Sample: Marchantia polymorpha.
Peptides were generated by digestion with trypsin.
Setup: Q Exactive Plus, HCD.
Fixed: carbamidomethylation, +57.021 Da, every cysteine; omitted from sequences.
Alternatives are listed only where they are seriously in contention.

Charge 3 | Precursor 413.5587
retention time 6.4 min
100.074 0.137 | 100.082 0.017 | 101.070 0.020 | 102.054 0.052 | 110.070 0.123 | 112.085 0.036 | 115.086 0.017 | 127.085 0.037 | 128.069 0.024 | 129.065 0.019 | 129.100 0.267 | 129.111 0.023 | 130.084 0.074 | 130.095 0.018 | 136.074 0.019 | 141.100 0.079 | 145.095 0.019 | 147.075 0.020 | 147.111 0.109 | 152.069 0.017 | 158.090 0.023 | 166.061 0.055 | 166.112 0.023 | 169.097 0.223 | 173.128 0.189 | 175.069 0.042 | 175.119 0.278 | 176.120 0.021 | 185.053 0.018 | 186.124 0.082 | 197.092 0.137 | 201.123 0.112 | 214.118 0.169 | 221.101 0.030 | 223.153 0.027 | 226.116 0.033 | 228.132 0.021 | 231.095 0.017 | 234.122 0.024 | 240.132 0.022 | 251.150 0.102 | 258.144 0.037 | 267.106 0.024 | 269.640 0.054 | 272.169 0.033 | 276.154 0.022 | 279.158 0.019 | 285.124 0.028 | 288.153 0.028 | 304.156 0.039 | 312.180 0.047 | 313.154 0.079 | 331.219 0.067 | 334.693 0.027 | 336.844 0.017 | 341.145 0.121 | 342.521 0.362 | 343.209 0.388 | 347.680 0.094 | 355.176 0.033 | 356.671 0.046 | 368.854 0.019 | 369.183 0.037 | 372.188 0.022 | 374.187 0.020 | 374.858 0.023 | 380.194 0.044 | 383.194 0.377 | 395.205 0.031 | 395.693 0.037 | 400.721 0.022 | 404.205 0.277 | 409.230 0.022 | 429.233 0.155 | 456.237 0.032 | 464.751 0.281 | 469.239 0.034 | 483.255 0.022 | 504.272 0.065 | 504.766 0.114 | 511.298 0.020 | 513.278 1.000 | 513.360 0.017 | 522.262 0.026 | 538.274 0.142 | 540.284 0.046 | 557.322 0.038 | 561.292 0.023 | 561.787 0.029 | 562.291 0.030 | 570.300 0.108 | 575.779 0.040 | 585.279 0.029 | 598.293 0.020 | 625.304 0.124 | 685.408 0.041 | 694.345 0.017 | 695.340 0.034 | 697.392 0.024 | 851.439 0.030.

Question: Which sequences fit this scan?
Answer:
  VNPAGDKPERR, almost certain

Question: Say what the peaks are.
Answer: {"175.119": "y1", "331.219": "y2", "166.112": "y2^2", "557.322": "y4", "279.158": "y4^2", "685.408": "y5", "343.209": "y5^2", "400.721": "y6^2", "429.233": "y7^2", "464.751": "y8^2", "513.278": "y9^2", "342.521": "y9^3", "570.300": "y10^2", "214.118": "b2", "158.090": "y1-NH3", "540.284": "y4-NH3", "334.693": "y5-NH3^2", "456.237": "y8-NH3^2", "504.272": "y9-H2O^2", "504.766": "y9-NH3^2", "561.292": "y10-H2O^2", "561.787": "y10-NH3^2", "197.092": "b2-NH3", "186.124": "a2", "101.070": "internal AG-CO", "129.065": "internal AG", "169.097": "internal PA", "226.116": "internal PAG", "341.145": "internal PAGD", "372.188": "internal AGDK", "469.239": "internal PAGDK", "511.298": "internal KPER", "102.054": "E immonium", "112.085": "R-NH3 immonium", "176.120": "y1+i", "562.291": "y10-NH3^2+i"}